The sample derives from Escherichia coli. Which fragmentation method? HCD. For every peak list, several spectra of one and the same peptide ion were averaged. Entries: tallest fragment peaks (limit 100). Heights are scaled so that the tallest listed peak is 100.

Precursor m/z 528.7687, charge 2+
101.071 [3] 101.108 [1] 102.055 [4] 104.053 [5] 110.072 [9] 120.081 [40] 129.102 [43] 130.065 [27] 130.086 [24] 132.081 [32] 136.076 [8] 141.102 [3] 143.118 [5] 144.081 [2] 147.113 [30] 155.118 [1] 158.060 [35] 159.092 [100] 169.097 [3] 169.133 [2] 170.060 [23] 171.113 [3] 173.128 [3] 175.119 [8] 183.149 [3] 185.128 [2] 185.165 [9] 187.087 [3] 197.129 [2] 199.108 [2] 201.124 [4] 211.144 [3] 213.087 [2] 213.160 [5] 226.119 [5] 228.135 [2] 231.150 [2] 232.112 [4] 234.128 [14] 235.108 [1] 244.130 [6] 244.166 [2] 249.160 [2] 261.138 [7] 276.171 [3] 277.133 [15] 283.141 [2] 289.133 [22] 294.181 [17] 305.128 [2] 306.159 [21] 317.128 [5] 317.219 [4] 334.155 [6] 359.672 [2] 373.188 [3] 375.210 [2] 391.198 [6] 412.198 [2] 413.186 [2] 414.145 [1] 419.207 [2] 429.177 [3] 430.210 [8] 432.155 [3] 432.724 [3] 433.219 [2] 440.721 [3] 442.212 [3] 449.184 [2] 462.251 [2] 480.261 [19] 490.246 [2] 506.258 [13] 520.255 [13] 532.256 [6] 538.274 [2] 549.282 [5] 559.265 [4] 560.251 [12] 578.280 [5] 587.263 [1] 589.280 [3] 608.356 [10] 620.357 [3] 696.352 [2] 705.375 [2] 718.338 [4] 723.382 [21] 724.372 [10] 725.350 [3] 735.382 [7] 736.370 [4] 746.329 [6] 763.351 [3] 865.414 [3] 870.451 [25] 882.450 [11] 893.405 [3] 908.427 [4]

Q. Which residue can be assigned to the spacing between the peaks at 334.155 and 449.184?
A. The gap is 115.029, which matches aspartate (D), residue mass 115.027.

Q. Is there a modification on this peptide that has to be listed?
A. Nope.

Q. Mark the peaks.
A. 147.113 (y1 +K) | 294.181 (y2 +F) | 480.261 (y3 +W) | 608.356 (y4 +K) | 723.382 (y5 +D) | 870.451 (y6 +F) | 334.155 (b2 +WF) | 449.184 (b3 +D) | 763.351 (b5 +KW) | 129.102 (y1-H2O) | 130.086 (y1-NH3) | 276.171 (y2-H2O) | 462.251 (y3-H2O) | 705.375 (y5-H2O) | 559.265 (b4-H2O) | 560.251 (b4-NH3) | 746.329 (b5-NH3) | 893.405 (b6-NH3) | 306.159 (a2) | 520.255 (precursor-NH3++) | 244.130 (internal-DK) | 391.198 (internal-FDK) | 430.210 (internal-DKW) | 101.108 (imm K) | 120.081 (imm F) | 159.092 (imm W)

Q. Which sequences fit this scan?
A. WFDKWFK
Confidence: secure

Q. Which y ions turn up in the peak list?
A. y1, y2, y3, y4, y5 and y6.

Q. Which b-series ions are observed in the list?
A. b2, b3 and b5.

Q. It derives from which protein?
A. Glutamate/aspartate import solute-binding protein (gltI, P37902), residues 265 to 271.